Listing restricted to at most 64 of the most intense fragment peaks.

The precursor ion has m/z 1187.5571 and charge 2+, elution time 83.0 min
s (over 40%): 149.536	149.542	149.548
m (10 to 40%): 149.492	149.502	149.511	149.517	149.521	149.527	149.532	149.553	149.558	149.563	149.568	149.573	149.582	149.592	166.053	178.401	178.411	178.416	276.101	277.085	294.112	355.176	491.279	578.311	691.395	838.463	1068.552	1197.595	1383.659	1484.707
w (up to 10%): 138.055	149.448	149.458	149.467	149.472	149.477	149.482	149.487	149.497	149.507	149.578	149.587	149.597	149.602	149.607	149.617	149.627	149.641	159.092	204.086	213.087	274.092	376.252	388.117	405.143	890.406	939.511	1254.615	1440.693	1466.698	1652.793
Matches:
- (tmtpro)-ADSIFTEEGETPAWLEQM(ox)	99%
Modifications: a TMTpro tag on the N-terminus and oxidation on M18
Cleavages seen: 14 of 17
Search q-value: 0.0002
Cleavage: one end was not made by the enzyme
Fragment ions: y1 +M(ox) = 166.053; y2 +Q = 294.112; y7 = 890.406; b1 +(tmtpro)-A = 376.252; b2 +D = 491.279; b3 +S = 578.311; b4 +I = 691.395; b5 +F = 838.463; b6 +T = 939.511; b7 +E = 1068.552; b8 +E = 1197.595; b9 +G = 1254.615; b10 +E = 1383.659; b11 +T = 1484.707; b13 +PA = 1652.793; y2-H2O = 276.101; y2-NH3 = 277.085; y3-H2O = 405.143; b11-H2O = 1466.698; PAW internal = 355.176; immonium W = 159.092

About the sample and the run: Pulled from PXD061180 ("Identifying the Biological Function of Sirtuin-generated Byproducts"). Material from Homo sapiens was analysed. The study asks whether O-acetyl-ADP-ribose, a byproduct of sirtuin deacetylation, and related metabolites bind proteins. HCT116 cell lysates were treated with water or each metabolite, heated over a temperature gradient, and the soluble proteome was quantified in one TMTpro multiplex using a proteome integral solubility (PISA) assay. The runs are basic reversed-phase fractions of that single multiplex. Sample details: strain: HCT116; material: cell lysate; extract: soluble fraction after 48-58 °C heat gradient; multiplexed treatments: water control, O-acetyl-ADP-ribose, ADP-ribose, nicotinamide, NAD, AMP (1 mM each). Digest: trypsin. MS2 spectra: HCD, acquired on Orbitrap Fusion Lumos.